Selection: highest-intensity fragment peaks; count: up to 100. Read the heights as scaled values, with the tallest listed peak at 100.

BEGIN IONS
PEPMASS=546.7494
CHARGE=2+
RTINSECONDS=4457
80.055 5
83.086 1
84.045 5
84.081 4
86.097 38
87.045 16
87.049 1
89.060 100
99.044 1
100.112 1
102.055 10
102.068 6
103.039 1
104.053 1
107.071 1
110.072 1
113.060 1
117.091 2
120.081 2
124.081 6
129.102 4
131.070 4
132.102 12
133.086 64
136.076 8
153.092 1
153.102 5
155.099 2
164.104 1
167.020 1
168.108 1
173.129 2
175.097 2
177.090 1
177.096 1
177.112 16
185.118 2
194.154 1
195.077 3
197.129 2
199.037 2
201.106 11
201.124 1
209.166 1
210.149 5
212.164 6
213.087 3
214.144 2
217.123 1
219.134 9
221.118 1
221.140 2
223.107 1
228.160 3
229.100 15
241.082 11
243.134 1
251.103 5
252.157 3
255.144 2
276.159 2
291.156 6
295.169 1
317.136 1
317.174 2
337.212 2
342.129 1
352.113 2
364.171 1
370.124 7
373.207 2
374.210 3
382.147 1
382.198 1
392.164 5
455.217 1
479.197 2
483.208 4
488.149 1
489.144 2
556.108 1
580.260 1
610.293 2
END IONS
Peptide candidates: {"[-17.0265]-QEELPMYSL": 0.99}
Modified residues: cyclisation to pyroglutamate on the N-terminus
Elemental formula: C49H73N9O17S
Error: -0.2 ppm
Bond coverage: 7 of 8
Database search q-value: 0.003
Protein: Ubiquitin-conjugating enzyme E2 variant 3 (UEVLD, Q8IX04)
Location: 136-144
Taxon: Homo sapiens
Peak annotations:
y1+: 132.102
y2+: 219.134
y3+: 382.198
y5+: 610.293
b2+: 241.082
b3+: 370.124
b4+: 483.208
b5+: 580.260
y2-H2O+: 201.124
b3-H2O+: 352.113
a1+: 84.045
a2+: 213.087
a3+: 342.129
a4+: 455.217
int(PMY): 392.164
int(PMYS): 479.197
imm. L/I: 86.097
imm. E: 102.055
imm. M: 104.053
imm. Y: 136.076

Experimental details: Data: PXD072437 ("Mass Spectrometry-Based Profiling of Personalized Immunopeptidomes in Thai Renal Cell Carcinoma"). The specimen is from Homo sapiens. Recorded for this sample: material: kidney tumour tissue; clinical group: renal cell carcinoma; extract: HLA class I immunopeptides (W6/32 immunoprecipitation); fraction: 6. No protease digestion was performed before the peptides were measured. Acquired on Q Exactive HF.